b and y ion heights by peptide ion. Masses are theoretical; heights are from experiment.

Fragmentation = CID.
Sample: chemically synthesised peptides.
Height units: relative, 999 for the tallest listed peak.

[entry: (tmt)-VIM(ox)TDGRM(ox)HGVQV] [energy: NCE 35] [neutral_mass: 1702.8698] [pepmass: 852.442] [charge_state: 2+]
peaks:
• 329.2386 = 179 (b1)
• 442.3227 = 134 (b2)
• 539.2936 = 75 (y5)
• 589.3581 = 60 (b3)
• 651.8284 = 209 (b9²⁺)
• 680.3392 = 119 (b10²⁺)
• 686.3290 = 45 (y6)
• 688.3265 = 45 (y12²⁺)
• 690.4058 = 30 (b4)
• 729.8734 = 581 (b11²⁺)
• 793.9026 = 686 (b12²⁺)
• 805.4327 = 999 (b5)
• 842.4301 = 15 (y7)
• 899.4516 = 939 (y8)
• 1014.4785 = 45 (y9)
• 1018.5553 = 60 (b7)
• 1115.5262 = 89 (y10)
• 1165.5907 = 30 (b8)
• 1262.5616 = 75 (y11)
• 1302.6495 = 15 (b9)
• 1375.6456 = 104 (y12)
• 1458.7395 = 30 (b11)
END

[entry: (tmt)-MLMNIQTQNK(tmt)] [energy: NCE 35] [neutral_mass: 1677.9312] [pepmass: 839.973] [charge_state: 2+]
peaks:
• 361.2107 = 330 (b1)
• 376.2757 = 160 (y1)
• 474.2948 = 370 (b2)
• 490.3187 = 190 (y2)
• 605.3353 = 310 (b3)
• 618.3773 = 170 (y3)
• 719.3782 = 999 (b4)
• 832.4622 = 220 (b5)
• 847.4835 = 260 (y5)
• 960.5208 = 579 (b6)
• 1061.5685 = 130 (b7)
• 1074.6105 = 430 (y7)
• 1189.6271 = 130 (b8)
• 1205.6510 = 360 (y8)
• 1303.6700 = 120 (b9)
• 1318.7350 = 300 (y9)
END

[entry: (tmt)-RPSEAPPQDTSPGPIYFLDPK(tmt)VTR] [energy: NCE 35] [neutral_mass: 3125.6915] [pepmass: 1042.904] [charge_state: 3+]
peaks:
• 386.2713 = 80 (b1)
• 415.2765 = 799 (y5²⁺)
• 434.2479 = 30 (b6²⁺)
• 472.7899 = 20 (y6²⁺)
• 483.3241 = 10 (b2)
• 529.3320 = 30 (y7²⁺)
• 546.8036 = 20 (b8²⁺)
• 570.3561 = 30 (b3)
• 602.8662 = 20 (y8²⁺)
• 604.3171 = 360 (b9²⁺)
• 654.8409 = 70 (b10²⁺)
• 684.3979 = 90 (y9²⁺)
• 698.3569 = 130 (b11²⁺)
• 699.3987 = 130 (b4)
• 732.4929 = 20 (y4)
• 746.8833 = 20 (b12²⁺)
• 770.4358 = 160 (b5)
• 775.3940 = 80 (b13²⁺)
• 789.4663 = 100 (y11²⁺)
• 817.9770 = 30 (y12²⁺)
• 823.9204 = 40 (b14²⁺)
• 829.5457 = 999 (y5)
• 866.5034 = 589 (y13²⁺)
• 867.4886 = 160 (b6)
• 880.4625 = 170 (b15²⁺)
• 910.0194 = 50 (y14²⁺)
• 944.5726 = 110 (y6)
• 960.5433 = 410 (y15²⁺)
• 961.9941 = 190 (b16²⁺)
• 964.5413 = 40 (b7)
• 1018.0567 = 70 (y16²⁺)
• 1057.6567 = 70 (y7)
• 1082.0861 = 10 (y17²⁺)
• 1092.6000 = 90 (b8)
• 1130.6124 = 20 (y18²⁺)
• 1149.5839 = 719 (b19²⁺)
• 1179.1388 = 130 (y19²⁺)
• 1198.1102 = 30 (b20²⁺)
• 1204.7251 = 120 (y8)
• 1207.6268 = 410 (b9)
• 1214.6573 = 150 (y20²⁺)
• 1279.1786 = 20 (y21²⁺)
• 1308.6746 = 60 (b10)
• 1322.6946 = 20 (y22²⁺)
• 1367.7885 = 180 (y9)
• 1371.2211 = 50 (y23²⁺)
• 1376.7391 = 50 (b21²⁺)
• 1395.7065 = 210 (b11)
• 1426.2733 = 30 (b22²⁺)
• 1476.7972 = 90 (b23²⁺)
• 1549.7808 = 50 (b13)
• 1577.9253 = 50 (y11)
• 1634.9468 = 50 (y12)
• 1646.8336 = 10 (b14)
• 1731.9995 = 120 (y13)
• 1759.9176 = 20 (b15)
• 1819.0315 = 20 (y14)
• 1920.0792 = 50 (y15)
END

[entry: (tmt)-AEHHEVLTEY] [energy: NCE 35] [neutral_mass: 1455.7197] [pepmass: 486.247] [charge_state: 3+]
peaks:
• 182.0812 = 120 (y1)
• 311.1237 = 10 (y2)
• 412.1714 = 10 (y3)
• 466.7430 = 30 (b6²⁺)
• 523.2850 = 100 (b7²⁺)
• 573.8089 = 60 (b8²⁺)
• 624.3239 = 10 (y5)
• 638.3302 = 999 (b9²⁺)
END

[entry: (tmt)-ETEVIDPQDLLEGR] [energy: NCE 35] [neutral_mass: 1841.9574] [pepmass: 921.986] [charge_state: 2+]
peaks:
• 359.2128 = 100 (b1)
• 460.2605 = 60 (b2)
• 474.2671 = 20 (y4)
• 587.3511 = 410 (y5)
• 589.3031 = 410 (b3)
• 688.3715 = 400 (b4)
• 702.3781 = 40 (y6)
• 801.4556 = 320 (b5)
• 830.4366 = 10 (y7)
• 916.4825 = 280 (b6)
• 927.4894 = 999 (y8)
• 1042.5164 = 80 (y9)
• 1141.5939 = 10 (b8)
• 1155.6005 = 60 (y10)
• 1254.6688 = 70 (y11)
• 1256.6207 = 150 (b9)
• 1369.7048 = 20 (b10)
• 1383.7114 = 20 (y12)
• 1482.7889 = 20 (b11)
• 1484.7592 = 50 (y13)
• 1611.8315 = 40 (b12)
• 1668.8529 = 10 (b13)
END

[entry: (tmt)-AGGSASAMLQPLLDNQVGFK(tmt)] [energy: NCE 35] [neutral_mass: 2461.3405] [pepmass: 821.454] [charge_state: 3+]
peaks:
• 301.2073 = 22 (b1)
• 358.2288 = 11 (b2)
• 376.2757 = 348 (y1)
• 415.2502 = 11 (b3)
• 461.2714 = 22 (y6²⁺)
• 502.2823 = 22 (b4)
• 518.7849 = 11 (y7²⁺)
• 523.3442 = 224 (y2)
• 573.3194 = 45 (b5)
• 575.3269 = 34 (y8²⁺)
• 580.3656 = 831 (y3)
• 660.3514 = 34 (b6)
• 679.4340 = 370 (y4)
• 680.3953 = 808 (y10²⁺)
• 731.3885 = 415 (b7)
• 744.4246 = 67 (y11²⁺)
• 800.9666 = 22 (y12²⁺)
• 807.4926 = 90 (y5)
• 862.4290 = 247 (b8)
• 866.4869 = 22 (y13²⁺)
• 921.5355 = 101 (y6)
• 975.5131 = 180 (b9)
• 1036.5625 = 247 (y7)
• 1053.0668 = 22 (y18²⁺)
• 1081.5775 = 22 (y19²⁺)
• 1103.5717 = 999 (b10)
• 1149.6465 = 79 (y8)
• 1200.6244 = 11 (b11)
• 1262.7306 = 22 (y9)
• 1313.7085 = 67 (b12)
• 1359.7833 = 258 (y10)
• 1426.7926 = 56 (b13)
• 1487.8419 = 34 (y11)
• 1541.8195 = 22 (b14)
END

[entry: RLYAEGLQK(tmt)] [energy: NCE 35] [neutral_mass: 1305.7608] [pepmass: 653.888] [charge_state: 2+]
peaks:
• 270.1924 = 30 (b2)
• 376.2757 = 440 (y1)
• 433.2558 = 40 (b3)
• 437.7634 = 10 (y6²⁺)
• 466.2534 = 10 (b8²⁺)
• 504.2929 = 290 (b4)
• 519.2951 = 30 (y7²⁺)
• 575.8371 = 140 (y8²⁺)
• 617.4184 = 190 (y3)
• 633.3355 = 999 (b5)
• 674.4398 = 919 (y4)
• 690.3569 = 60 (b6)
• 803.4410 = 220 (b7)
• 874.5195 = 150 (y6)
• 931.4996 = 240 (b8)
• 1037.5829 = 180 (y7)
• 1150.6670 = 779 (y8)
END

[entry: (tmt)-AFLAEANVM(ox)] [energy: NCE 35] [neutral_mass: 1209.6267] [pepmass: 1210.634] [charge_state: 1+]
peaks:
• 448.2757 = 50 (b2)
• 561.3598 = 100 (b3)
• 632.3969 = 130 (b4)
• 761.4395 = 300 (b5)
• 832.4766 = 290 (b6)
• 910.4339 = 10 (y8)
• 946.5195 = 480 (b7)
• 1045.5880 = 999 (b8)
END

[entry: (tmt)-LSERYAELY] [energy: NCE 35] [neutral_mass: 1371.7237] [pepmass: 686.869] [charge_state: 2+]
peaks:
• 295.1652 = 40 (y2)
• 343.2543 = 60 (b1)
• 358.2186 = 100 (b4²⁺)
• 430.2863 = 40 (b2)
• 439.7503 = 40 (b5²⁺)
• 475.2689 = 80 (b6²⁺)
• 539.7902 = 999 (b7²⁺)
• 559.3289 = 130 (b3)
• 596.3322 = 639 (b8²⁺)
• 658.3083 = 70 (y5)
• 715.4300 = 30 (b4)
• 814.4094 = 140 (y6)
• 943.4520 = 20 (y7)
• 949.5305 = 30 (b6)
• 1030.4840 = 170 (y8)
• 1078.5730 = 90 (b7)
• 1191.6571 = 30 (b8)
END

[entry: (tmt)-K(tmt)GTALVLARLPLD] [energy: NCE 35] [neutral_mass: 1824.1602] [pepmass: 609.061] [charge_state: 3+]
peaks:
• 247.1288 = 21 (y2)
• 294.2177 = 32 (b1²⁺)
• 322.7284 = 32 (b2²⁺)
• 344.1816 = 129 (y3)
• 373.2523 = 226 (b3²⁺)
• 408.7708 = 387 (b4²⁺)
• 457.2657 = 774 (y4)
• 465.3128 = 784 (b5²⁺)
• 514.8470 = 827 (b6²⁺)
• 540.8424 = 21 (y10²⁺)
• 571.3891 = 999 (b7²⁺)
• 587.4281 = 140 (b1)
• 591.3663 = 118 (y11²⁺)
• 613.3668 = 21 (y5)
• 619.8770 = 11 (y12²⁺)
• 644.4496 = 11 (b2)
• 684.4039 = 354 (y6)
• 741.5002 = 172 (b10²⁺)
• 745.4973 = 21 (b3)
• 790.0266 = 32 (b11²⁺)
• 797.4880 = 398 (y7)
• 816.5344 = 43 (b4)
• 896.5564 = 279 (y8)
• 929.6184 = 21 (b5)
• 1009.6404 = 118 (y9)
• 1028.6869 = 43 (b6)
• 1080.6776 = 64 (y10)
• 1141.7709 = 11 (b7)
• 1181.7252 = 21 (y11)
• 1238.7467 = 32 (y12)
END

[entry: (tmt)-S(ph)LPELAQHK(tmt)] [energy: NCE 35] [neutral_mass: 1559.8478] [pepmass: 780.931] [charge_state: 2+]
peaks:
• 376.2757 = 340 (y1)
• 397.1686 = 100 (b1)
• 413.2608 = 50 (y5²⁺)
• 510.2526 = 40 (b2)
• 513.3347 = 180 (y2)
• 526.3085 = 50 (y7²⁺)
• 582.8505 = 30 (y8²⁺)
• 593.2969 = 10 (b8²⁺)
• 641.3932 = 100 (y3)
• 712.4304 = 190 (y4)
• 736.3480 = 160 (b4)
• 825.5144 = 170 (y5)
• 849.4321 = 100 (b5)
• 920.4692 = 80 (b6)
• 954.5570 = 40 (y6)
• 1048.5277 = 120 (b7)
• 1051.6097 = 999 (y7)
• 1164.6938 = 320 (y8)
• 1185.5867 = 90 (b8)
END

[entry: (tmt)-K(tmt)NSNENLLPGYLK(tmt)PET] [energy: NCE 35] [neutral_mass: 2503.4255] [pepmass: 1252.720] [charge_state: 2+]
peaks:
• 587.4281 = 40 (b1)
• 686.4034 = 30 (b8²⁺)
• 701.4710 = 20 (b2)
• 703.4188 = 70 (y4)
• 763.4406 = 20 (b10²⁺)
• 788.5031 = 210 (b3)
• 816.5028 = 40 (y5)
• 844.9722 = 10 (b11²⁺)
• 901.5143 = 70 (b12²⁺)
• 902.5460 = 40 (b4)
• 979.5662 = 30 (y6)
• 1031.5886 = 70 (b5)
• 1036.5876 = 50 (y7)
• 1080.1432 = 999 (b13²⁺)
• 1128.6696 = 40 (b14²⁺)
• 1133.6404 = 559 (y8)
• 1145.6315 = 90 (b6)
• 1193.1909 = 190 (b15²⁺)
• 1258.7156 = 120 (b7)
• 1359.8085 = 20 (y10)
• 1371.7997 = 529 (b8)
• 1473.8514 = 20 (y11)
• 1525.8739 = 20 (b10)
• 1688.9371 = 40 (b11)
• 1802.0212 = 70 (b12)
• 1918.0120 = 10 (y15)
END